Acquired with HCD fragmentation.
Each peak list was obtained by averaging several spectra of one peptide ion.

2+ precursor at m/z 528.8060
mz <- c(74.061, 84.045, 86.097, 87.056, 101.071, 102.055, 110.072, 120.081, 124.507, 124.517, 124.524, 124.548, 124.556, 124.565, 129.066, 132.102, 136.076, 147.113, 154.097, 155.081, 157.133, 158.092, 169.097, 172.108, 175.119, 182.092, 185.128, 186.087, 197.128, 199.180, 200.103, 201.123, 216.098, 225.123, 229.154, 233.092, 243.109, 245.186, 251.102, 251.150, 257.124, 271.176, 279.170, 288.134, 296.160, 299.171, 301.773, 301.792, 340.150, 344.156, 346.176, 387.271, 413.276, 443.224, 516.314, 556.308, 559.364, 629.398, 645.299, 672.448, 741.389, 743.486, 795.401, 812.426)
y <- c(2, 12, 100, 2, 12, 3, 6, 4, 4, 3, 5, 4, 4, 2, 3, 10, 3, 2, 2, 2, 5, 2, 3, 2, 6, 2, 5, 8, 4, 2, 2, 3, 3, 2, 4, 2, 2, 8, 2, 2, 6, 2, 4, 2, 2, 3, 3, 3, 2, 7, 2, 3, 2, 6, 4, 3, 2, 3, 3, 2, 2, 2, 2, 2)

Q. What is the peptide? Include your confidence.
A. TNQVLGQALL (confidence 0.99)

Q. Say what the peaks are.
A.
a1: 74.061
immonium Q-NH3: 84.045
immonium L/I: 86.097
immonium N: 87.056
immonium Q: 101.071
y1: 132.102
internal AL-CO: 157.133
internal GQ-CO: 158.092
internal QA-CO: 172.108
internal AL: 185.128
internal GQ: 186.087
internal QA: 200.103
b2: 216.098
internal NQ: 243.109
y2: 245.186
internal GQA: 257.124
internal LGQ: 299.171
b3: 344.156
b4: 443.224
b5: 556.308
b7: 741.389
b8-NH3: 795.401
b8: 812.426